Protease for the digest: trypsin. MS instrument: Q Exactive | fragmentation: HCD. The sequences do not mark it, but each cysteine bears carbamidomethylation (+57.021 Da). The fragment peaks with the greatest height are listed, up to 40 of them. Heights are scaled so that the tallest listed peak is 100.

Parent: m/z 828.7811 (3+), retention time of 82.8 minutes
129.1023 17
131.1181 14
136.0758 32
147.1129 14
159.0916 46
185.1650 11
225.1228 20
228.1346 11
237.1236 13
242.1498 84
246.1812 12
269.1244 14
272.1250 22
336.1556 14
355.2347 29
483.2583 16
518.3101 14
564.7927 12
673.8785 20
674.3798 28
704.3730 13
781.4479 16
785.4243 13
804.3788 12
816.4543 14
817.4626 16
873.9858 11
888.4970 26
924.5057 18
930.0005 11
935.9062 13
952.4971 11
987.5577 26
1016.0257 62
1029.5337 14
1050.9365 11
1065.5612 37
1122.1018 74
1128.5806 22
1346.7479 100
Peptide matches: {"IQLVGDDLFVTNPERLEEGIVK": "fairly high, 90%"}
Modified residues: none; Formula: C111H182N28O36; Mass error: -2.3 ppm; Intensity explained: 43%
Annotated peaks:
| m/z | ion |
|---|---|
| 129.1023 | y1-H2O |
| 147.1129 | y1 |
| 225.1228 | b2-NH3 |
| 242.1498 | b2 |
| 246.1812 | y2 |
| 272.1250 | internal VGD |
| 355.2347 | b3 |
| 674.3798 | y6 |
| 930.0005 | y16^2 |
| 1016.0257 | y18^2 |
| 1065.5612 | y19^2 |
| 1122.1018 | y20^2 |